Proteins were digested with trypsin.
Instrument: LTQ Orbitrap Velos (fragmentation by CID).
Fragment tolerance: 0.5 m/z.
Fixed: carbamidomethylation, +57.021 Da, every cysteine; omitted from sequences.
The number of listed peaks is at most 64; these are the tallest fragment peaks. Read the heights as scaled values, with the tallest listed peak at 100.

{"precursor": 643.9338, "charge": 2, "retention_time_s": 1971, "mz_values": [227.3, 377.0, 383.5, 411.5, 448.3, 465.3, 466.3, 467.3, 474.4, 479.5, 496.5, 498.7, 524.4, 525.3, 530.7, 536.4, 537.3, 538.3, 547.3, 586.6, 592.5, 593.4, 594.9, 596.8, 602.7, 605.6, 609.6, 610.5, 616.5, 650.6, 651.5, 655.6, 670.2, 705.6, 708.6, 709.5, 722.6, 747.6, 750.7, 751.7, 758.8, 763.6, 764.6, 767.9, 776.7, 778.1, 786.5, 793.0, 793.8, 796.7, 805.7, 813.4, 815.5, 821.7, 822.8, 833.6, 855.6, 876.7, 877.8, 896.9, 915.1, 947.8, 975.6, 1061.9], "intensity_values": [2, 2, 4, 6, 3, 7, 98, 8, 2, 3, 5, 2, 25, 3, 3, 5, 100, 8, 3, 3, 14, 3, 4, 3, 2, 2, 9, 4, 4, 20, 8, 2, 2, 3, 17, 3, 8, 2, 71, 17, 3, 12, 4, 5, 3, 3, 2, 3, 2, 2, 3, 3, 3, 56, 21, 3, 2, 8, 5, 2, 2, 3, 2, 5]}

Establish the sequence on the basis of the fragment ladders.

Given a precursor m/z of 643.9338 and a charge of 2+, the neutral mass equals 1285.853 Da.

y series, reading in from the C-terminus, initial value water plus a proton (19.018):
y? 466.3: +447.3 = residues not identified by this step
y? 537.3: +71.0 = A
y? 650.6: +113.3 = L/I
y? 763.6: +113.0 = L/I
y? 876.7: +113.1 = L/I
y? 947.8: +71.1 = A
From the last y ion to the whole peptide (MH+): 339.1 = residues not identified by this step

b ions: N-terminus first, starting mass one proton (1.007):
b2 227.3: +226.3 = possibly E + P, or L/I + L/I
b4 411.5: +184.2 = possibly A + L/I, or P + S
b5 524.4: +112.9 = L/I
b7 750.7: +226.3 = possibly E + P, or L/I + L/I
b8 821.7: +71.0 = A
Gap from the last b ion to MH+ - H2O: 447.1 = residues not identified by this step

b 227.3 plus y 947.8 differs from the neutral mass plus two protons by 112.8 = L/I

Together the steps give [gap 226.3]LALLLA[gap 447.3], with each open stretch written as its mass. Leu and Ile weigh the same, so both are written L.

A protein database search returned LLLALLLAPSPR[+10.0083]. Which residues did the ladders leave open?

226.3 Da is LL, whose residues add up to 226.168.
447.3 Da is PSPR[+10.0083], whose residues add up to 447.247.
Calculated mass 1285.836 Da; observed 1285.853 Da.

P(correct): 99%
Fragment matches:
227.3 b2
383.5 a4
411.5 b4
448.3 y4-H2O
466.3 y4
467.3 y4 isotope
474.4 y9++
496.5 a5
524.4 b5
525.3 b5 isotope
537.3 y5
538.3 y5 isotope
609.6 a6
650.6 y6
651.5 y6 isotope
722.6 a7
750.7 b7
751.7 b7 isotope
763.6 y7
764.6 y7 isotope
821.7 b8
822.8 b8 isotope
876.7 y8
877.8 y8 isotope
947.8 y9